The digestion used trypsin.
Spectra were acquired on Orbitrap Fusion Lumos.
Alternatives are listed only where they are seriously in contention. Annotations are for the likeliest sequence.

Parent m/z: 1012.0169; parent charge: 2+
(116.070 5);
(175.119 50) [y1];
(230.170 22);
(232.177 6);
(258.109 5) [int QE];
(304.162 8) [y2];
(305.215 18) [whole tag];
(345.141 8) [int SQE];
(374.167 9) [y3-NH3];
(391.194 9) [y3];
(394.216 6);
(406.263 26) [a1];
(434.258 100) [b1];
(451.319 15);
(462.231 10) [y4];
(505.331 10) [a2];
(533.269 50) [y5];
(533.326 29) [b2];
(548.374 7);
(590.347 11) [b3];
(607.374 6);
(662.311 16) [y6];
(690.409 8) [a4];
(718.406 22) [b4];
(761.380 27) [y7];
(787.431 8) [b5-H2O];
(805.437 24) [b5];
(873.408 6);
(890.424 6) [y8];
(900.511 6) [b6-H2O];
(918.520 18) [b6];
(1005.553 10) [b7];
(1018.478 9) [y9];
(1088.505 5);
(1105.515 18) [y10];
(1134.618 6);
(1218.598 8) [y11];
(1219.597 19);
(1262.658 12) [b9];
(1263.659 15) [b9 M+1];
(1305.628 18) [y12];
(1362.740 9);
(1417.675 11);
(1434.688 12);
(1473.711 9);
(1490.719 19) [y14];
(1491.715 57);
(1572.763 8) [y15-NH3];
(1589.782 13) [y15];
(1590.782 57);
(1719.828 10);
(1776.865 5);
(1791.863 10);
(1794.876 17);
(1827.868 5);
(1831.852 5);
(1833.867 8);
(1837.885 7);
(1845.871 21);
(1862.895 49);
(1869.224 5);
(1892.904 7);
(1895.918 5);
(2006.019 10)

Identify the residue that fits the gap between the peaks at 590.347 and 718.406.
Subtraction gives 128.059, which matches the residue mass of glutamine (Q) (128.059).

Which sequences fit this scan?
(tmtpro)-EVGQSLSQEVEAASER (99%)

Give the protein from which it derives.
Alanine--tRNA ligase, mitochondrial (Aars2, Q14CH7), residues 786 to 801.